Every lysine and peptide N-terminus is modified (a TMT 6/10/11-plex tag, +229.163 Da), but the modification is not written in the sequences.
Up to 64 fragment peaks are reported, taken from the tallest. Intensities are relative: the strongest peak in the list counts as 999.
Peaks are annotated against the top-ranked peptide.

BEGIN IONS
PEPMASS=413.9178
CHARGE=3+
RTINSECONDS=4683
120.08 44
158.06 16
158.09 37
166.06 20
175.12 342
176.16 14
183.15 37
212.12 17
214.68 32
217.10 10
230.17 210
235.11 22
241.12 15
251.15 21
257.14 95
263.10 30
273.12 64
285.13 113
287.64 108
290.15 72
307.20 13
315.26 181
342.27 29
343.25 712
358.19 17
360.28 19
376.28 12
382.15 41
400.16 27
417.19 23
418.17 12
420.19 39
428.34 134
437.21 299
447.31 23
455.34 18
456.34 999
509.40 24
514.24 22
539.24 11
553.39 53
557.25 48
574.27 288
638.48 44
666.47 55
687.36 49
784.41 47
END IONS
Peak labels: 175.12 -> y1, 290.15 -> y2, 437.21 -> y3, 574.27 -> y4, 287.64 -> y4 2+, 687.36 -> y5, 784.41 -> y6, 343.25 -> b1, 456.34 -> b2, 553.39 -> b3, 666.47 -> b4, 158.09 -> y1-NH3, 273.12 -> y2-NH3, 420.19 -> y3-NH3, 557.25 -> y4-NH3, 315.26 -> a1, 428.34 -> a2, 638.48 -> a4, 235.11 -> int(FD-CO), 251.15 -> int(IH), 257.14 -> int(HF-CO), 263.10 -> int(FD), 285.13 -> int(HF), 400.16 -> int(HFD), 120.08 -> imm F, 230.17 -> whole tag
Assignment: LIPIHFDR, probability 99%
Modifications: only the fixed ones
Formula: C56[13C]4H95N14[15N]O13
Matched intensity: 91%
Bonds covered: 7 of 7
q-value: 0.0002
Precursor neutral mass: 1238.732 Da
Stretches of unproven order: none

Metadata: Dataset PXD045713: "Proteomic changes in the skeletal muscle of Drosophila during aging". Organism of origin: Drosophila melanogaster. Conditions of this sample: run type: fraction series; strain: w1118; material: thorax (skeletal muscle), male; mixed conditions: age 1 week and 8 weeks; fraction: 12. The digesting enzyme was trypsin. The measurements used Orbitrap Fusion as the mass spectrometer and HCD for fragmentation.